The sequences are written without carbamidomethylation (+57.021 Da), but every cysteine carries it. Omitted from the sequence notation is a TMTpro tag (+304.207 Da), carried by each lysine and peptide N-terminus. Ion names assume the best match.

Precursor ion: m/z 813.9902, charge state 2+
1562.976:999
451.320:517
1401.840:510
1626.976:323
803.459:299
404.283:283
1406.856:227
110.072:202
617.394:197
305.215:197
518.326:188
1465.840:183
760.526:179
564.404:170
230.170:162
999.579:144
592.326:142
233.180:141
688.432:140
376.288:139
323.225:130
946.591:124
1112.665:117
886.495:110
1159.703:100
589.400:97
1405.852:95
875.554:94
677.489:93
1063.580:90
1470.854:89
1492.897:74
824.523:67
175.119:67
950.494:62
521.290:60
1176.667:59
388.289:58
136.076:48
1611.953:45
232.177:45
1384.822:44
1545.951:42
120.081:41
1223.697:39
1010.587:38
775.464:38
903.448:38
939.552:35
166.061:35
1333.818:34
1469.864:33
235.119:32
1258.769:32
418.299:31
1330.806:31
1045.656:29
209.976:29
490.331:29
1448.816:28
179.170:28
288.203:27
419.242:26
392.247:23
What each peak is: cleaved tag at 305.22, a1 at 376.29, b1 at 404.28, y1 at 451.32, a2 at 490.33, b2 at 518.33, y2 at 564.40, a3 at 589.40, b3 at 617.39, y3 at 677.49, b4 at 688.43, y4-CH4SO at 760.53, a5 at 775.46, b5 at 803.46, y4 at 824.52, y5-CH4SO at 875.55, b6-CH4SO at 886.50, y5 at 939.55, y6-CH4SO at 946.59, b6 at 950.49, b7-CH4SO at 999.58, y6 at 1010.59, y7-CH4SO at 1045.66, b7 at 1063.58, b8-CH4SO at 1112.67, y8-CH4SO at 1159.70, b8 at 1176.67, y8 at 1223.70, prec at 1626.98
Putative peptide: VNVADM[Oxidation]LIK
Conf.: 0.99
Theoretical neutral mass: 1625.9672 Da | Matched intensity: 51% | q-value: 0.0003 | From protein: Ankyrin-2 isoform X1 (LOC103063352, A0A9F5IYP6) | Species: Python bivittatus | Measured neutral mass: 1625.966 Da

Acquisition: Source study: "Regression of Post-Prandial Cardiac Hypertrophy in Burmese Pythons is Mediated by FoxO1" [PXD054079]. Biological source: Python bivittatus. Sample details: material: heart ventricle tissue; mixed: pooled feeding timepoints (TMT multiplex). Proteins were digested with trypsin. Analysis was carried out on Q Exactive HF-X. Fragment peaks have been charge-reduced to 1+ wherever their charge could be determined.